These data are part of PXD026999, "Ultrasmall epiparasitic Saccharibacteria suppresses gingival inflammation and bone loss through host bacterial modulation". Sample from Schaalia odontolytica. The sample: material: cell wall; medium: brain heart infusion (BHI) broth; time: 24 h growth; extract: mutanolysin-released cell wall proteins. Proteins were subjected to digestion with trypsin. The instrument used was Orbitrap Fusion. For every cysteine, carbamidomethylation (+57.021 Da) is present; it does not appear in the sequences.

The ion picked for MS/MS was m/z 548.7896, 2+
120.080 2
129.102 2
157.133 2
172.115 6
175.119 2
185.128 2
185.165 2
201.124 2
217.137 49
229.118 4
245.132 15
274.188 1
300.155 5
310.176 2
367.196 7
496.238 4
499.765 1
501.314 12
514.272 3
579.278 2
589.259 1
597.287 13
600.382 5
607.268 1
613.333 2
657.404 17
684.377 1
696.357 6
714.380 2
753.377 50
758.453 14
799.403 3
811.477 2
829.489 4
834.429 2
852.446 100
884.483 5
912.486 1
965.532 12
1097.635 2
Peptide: MIVGVTEGYK
ID confidence: confident
Modifications: none
Chemical formula: C49H81N11O15S
Precursor mass error: +1.1 ppm
Source protein: Large ribosomal subunit protein uL6 (rplF, A0A0V8RY56)
Position in protein: 75-84
Neutral mass: 1095.565 Da
Cleavage: one end was not made by the enzyme
Peak identities:
y1-H2O+ 129.102
int VT 201.124
a2+ 217.137
b2+ 245.132
y2+ 310.176
y3+ 367.196
y4+ 496.238
y5-H2O+ 579.278
y5+ 597.287
y6+ 696.357
y7+ 753.377
y8-H2O+ 834.429
y8+ 852.446
y9+ 965.532